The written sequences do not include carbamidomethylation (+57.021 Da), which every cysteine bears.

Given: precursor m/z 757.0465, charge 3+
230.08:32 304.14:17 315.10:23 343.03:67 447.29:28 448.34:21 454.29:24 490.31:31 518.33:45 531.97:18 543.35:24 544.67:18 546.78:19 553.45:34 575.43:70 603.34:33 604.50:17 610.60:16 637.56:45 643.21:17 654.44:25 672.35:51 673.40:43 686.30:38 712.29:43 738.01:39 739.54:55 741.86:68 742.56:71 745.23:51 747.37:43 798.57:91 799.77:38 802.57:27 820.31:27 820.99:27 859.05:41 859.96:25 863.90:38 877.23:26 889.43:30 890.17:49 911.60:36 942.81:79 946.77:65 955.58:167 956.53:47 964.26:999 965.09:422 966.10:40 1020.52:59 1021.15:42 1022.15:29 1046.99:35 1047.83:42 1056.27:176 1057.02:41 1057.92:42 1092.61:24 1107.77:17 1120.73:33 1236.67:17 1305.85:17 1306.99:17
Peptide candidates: {"SAALPIFSSFVSNWDEATK(carb)R": "45%"}
Precursor neutral mass: 2268.118 Da
Ions assigned: 447.29: y3 | 518.33: y4 | 741.86: y12 2+ | 859.05: y14 2+ | 964.26: y16 2+ | 1020.52: y17 2+ | 1056.27: y18 2+ | 230.08: b3 | 343.03: b4

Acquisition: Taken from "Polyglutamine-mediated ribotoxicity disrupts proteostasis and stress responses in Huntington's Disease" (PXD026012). Species in the dataset: Homo sapiens and Mus musculus. Protease used: trypsin. Fragments were measured at unit resolution, so match them within 0.5 m/z.